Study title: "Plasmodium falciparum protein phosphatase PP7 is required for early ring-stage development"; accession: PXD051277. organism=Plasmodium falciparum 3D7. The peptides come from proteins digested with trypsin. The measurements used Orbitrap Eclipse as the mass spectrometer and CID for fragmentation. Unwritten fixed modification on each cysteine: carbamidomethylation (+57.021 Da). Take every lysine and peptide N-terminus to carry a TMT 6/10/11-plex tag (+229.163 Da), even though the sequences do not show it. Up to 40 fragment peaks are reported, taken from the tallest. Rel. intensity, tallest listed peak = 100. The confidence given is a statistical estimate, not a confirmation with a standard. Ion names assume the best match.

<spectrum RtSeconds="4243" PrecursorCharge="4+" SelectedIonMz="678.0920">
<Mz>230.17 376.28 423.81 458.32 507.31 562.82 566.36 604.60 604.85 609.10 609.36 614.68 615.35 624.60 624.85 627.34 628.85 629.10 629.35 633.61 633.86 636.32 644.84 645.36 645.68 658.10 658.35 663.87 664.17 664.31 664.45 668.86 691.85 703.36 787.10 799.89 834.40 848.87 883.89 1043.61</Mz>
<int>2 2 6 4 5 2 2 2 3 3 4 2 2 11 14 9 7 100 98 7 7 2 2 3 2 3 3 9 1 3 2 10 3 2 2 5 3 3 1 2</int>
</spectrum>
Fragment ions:
ion	m/z
y1	376.28
y3²⁺	423.81
y4²⁺	507.31
y6²⁺	615.35
y11³⁺	614.68
b12²⁺	848.87
y4-H3PO4²⁺	458.32
y6-H3PO4²⁺	566.36
b10-H3PO4²⁺	691.85
b12-H3PO4²⁺	799.89
intact tag	230.17
Potential peptides: {"NENNS(ph)LLRDDTDS(ph)LKK": "fairly confident"}
Molecular formula: C99[13C]12H190N27[15N]3O43P2
Theoretical neutral mass: 2708.3392 Da
Bond coverage: 5 of 15
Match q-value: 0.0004
Protein: Uncharacterized protein (PF3D7_1114500, Q8IIL7)
Protein's organism: Plasmodium falciparum
Measured neutral mass: 2708.339 Da
Order taken from the database: N1-S5, L6-D10, T11-D12, L14-K15